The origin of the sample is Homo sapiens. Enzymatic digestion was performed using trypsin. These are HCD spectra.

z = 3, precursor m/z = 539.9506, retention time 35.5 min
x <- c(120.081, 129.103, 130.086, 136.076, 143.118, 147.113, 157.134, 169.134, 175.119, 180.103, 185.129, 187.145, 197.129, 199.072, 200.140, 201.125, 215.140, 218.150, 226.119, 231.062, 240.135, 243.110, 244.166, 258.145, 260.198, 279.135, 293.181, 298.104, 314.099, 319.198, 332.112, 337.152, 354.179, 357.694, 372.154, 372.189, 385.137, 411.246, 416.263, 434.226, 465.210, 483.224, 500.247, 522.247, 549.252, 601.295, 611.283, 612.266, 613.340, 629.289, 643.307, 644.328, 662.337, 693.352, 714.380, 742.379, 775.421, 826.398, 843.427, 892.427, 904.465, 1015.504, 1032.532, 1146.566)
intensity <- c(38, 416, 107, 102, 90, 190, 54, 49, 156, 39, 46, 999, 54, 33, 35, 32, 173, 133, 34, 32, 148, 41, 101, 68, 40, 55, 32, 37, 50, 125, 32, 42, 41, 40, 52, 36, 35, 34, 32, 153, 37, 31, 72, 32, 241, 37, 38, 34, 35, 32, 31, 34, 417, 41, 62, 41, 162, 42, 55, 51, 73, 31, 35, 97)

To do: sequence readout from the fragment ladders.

The precursor at m/z 539.9506, charge 3+, has a neutral mass of 1616.830 Da.

y series, read from the C-terminus, starting from water plus a proton (19.018):
y1 147.113: +128.095 = K
y2 218.150: +71.037 = A
y3 319.198: +101.048 = T
y4 434.226: +115.028 = D
y5 549.252: +115.026 = D
y6 662.337: +113.085 = L/I
y7 775.421: +113.084 = L/I
y8 904.465: +129.044 = E
y9 1032.532: +128.067 = Q
y10 1146.566: +114.034 = N
The last y ion falls 471.27 short of MH+, which corresponds to a gap, left open

We read the b series from the N-terminus, starting from a proton (1.007):
b2 215.140: +214.133 = perhaps L/I + T (order unknown)
b? 714.380: +499.240 = a gap, left open
b? 843.427: +129.047 = E

The complement of y 1146.566 lies 257.14 from b 215.140: perhaps E + K, or R + T (order unknown)

These singly charged ions give only part of the sequence: [214.133 Da][257.14 Da]NQELLDDTAK. Any L could be I.

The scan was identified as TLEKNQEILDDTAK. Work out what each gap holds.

214.133 = TL (calculated 214.132)
257.14 = EK (calculated 257.138)
The whole peptide comes to 1616.826 Da, against 1616.830 measured.

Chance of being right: 99%
Fragment assignments: a2 = 187.145, y6 = 662.337, y1-H2O = 129.103, y5 = 549.252, y1 = 147.113, b2 = 215.140, y7 = 775.421, y4 = 434.226, internal-EK-H2O = 240.135, y2 = 218.150, y3 = 319.198, y1-NH3 = 130.086, y10 = 1146.566, y8 = 904.465, internal-EKNQ = 500.247, internal-EK = 258.145, b6 = 714.380, b7 = 843.427, b2-H2O = 197.129, internal-NQE = 372.154, internal-DDT-H2O = 314.099, b7-NH3 = 826.398, internal-EKN-H2O = 354.179, internal-NQ = 243.110, y12-H2O++ = 693.352, b6++ = 357.694, internal-EKN = 372.189, y2-H2O = 200.140, y9 = 1032.532, y6-H2O = 644.328, y2-NH3 = 201.125, internal-DD = 231.062, internal-DDT = 332.112, y9-NH3 = 1015.504